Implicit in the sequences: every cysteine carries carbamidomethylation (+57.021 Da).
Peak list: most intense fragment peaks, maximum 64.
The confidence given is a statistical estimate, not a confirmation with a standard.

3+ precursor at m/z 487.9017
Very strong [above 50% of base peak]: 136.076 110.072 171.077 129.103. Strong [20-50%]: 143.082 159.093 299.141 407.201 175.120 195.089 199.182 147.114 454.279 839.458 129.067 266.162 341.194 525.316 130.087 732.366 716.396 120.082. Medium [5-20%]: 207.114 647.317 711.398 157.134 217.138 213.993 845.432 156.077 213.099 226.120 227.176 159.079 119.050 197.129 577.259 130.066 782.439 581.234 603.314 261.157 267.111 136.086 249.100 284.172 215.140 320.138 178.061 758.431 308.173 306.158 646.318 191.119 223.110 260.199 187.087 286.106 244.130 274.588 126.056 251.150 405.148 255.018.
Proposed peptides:
* (ac)-QDAEHGAWALGHK - 99%
PTMs: acetylation on the N-terminus
Chemical formula: C64H92N20O20
Calculated mass: 1460.6797 Da
Matched intensity: 44%
Protein's organism: Homo sapiens
Observed mass: 1460.683 Da
Order taken from the database: A3-H5
Ion assignments: 110.072 [H immonium], 129.103 [y1-H2O], 130.087 [y1-NH3], 143.082 [a1], 147.114 [y1], 159.093 [W immonium], 171.077 [b1], 266.162 [y2-H2O], 284.172 [y2], 286.106 [b2], 308.173 [int LGH], 341.194 [y3], 454.279 [y4], 525.316 [y5], 646.318 [y12++], 711.398 [y6], 782.439 [y7], 839.458 [y8]

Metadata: The sample under study is from Homo sapiens. Ion dissociation was performed by HCD.